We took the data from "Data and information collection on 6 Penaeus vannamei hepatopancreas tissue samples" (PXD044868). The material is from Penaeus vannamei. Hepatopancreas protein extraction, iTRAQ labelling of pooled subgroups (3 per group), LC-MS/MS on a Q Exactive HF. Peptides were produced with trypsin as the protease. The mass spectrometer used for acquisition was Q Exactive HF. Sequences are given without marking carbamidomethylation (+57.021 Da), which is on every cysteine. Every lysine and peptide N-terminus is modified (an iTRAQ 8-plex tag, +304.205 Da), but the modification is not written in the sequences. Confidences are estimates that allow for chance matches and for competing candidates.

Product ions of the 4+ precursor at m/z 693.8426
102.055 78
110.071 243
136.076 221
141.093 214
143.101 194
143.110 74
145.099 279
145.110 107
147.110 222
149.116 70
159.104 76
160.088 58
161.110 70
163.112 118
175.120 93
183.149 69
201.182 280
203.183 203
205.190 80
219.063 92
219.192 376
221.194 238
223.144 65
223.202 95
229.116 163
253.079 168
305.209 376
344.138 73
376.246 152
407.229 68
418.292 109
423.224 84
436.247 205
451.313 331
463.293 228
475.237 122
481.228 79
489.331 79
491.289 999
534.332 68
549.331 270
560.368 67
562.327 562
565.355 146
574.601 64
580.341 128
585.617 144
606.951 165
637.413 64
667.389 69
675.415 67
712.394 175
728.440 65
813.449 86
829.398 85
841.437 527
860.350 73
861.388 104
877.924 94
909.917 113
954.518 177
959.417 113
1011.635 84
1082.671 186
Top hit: MLYELPPLDM(+15.99)GSCDQHNK
Assignment confidence: fairly confident, 90%
PTMs: oxidation on M10
Molecular formula: C105[13C]14H190N30[15N]2O37S3
Theoretical neutral mass: 2771.3542 Da
Mass error: -4.7 ppm
Precursor neutral mass: 2771.341 Da
Order not fixed by the main ion series: P7-H16
Annotated peaks:
* 841.437 = b4
* 305.209 = cleaved tag
* 451.313 = y1
* 549.331 = b2
* 110.071 = imm(H)
* 136.076 = imm(Y)
* 436.247 = b1
* 954.518 = b5
* 712.394 = b3
* 606.951 = y13^3
* 565.355 = y2
* 909.917 = y13^2
* 861.388 = y12^2
* 813.449 = y4-NH3
* 102.055 = imm(E)
* 407.229 = y4-NH3^2
* 574.601 = y12^3